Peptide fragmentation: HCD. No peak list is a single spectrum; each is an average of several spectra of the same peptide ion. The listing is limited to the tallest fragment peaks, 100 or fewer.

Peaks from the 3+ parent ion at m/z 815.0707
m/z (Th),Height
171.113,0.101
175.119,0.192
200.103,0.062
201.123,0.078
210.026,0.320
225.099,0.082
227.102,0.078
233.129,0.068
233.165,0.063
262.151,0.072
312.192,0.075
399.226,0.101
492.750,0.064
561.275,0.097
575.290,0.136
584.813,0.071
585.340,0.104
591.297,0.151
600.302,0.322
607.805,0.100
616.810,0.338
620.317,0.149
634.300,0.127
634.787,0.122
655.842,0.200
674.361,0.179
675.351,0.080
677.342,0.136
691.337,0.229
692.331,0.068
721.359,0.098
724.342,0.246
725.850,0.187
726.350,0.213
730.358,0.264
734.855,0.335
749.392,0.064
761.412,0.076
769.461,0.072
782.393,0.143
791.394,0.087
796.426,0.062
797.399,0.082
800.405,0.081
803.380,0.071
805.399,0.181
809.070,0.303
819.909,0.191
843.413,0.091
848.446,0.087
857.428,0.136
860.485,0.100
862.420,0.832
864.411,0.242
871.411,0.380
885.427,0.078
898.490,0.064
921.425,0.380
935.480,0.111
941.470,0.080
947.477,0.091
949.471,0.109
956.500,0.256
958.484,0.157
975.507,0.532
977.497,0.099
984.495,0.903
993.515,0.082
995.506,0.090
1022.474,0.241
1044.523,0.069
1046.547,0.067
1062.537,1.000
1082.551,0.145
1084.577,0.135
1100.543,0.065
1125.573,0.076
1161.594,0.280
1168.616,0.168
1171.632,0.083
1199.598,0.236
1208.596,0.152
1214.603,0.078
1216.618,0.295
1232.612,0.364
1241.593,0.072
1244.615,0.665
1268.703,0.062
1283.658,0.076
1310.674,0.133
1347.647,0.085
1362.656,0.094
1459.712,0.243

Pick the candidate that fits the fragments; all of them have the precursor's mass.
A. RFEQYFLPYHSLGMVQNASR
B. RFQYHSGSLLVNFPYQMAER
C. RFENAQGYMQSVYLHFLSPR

A
Matching the b and y ions to the spectrum gives 24 for A, 2 for B and 2 for C.

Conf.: high
What each peak is: 1062.54 y10; 984.50 b7; 862.42 y8; 1244.62 b9; 975.51 y9; 871.41 b6; 734.86 b11++; 600.30 y11++; 809.07 p-H2O+++; 1216.62 a9; 730.36 y13++; 956.50 a7; 724.34 b5; 1459.71 y13; 1199.60 y11; 691.34 b10++; 726.35 b11-H2O++ M+1; 175.12 y1; 819.91 b13++; 725.85 b11-H2O++; 805.40 y7; 674.36 y6; 958.48 y9-NH3; 591.30 y11-H2O++; 782.39 b12-H2O++; 575.29 y5; 171.11 LG internal; 721.36 y13-H2O++; 561.28 b4; 1362.66 y12; 843.41 a6; 791.39 b12++; 225.10 HS internal; 885.43 b14++; 201.12 SL internal; 262.15 y2; 1044.52 y10-H2O; 492.75 b7++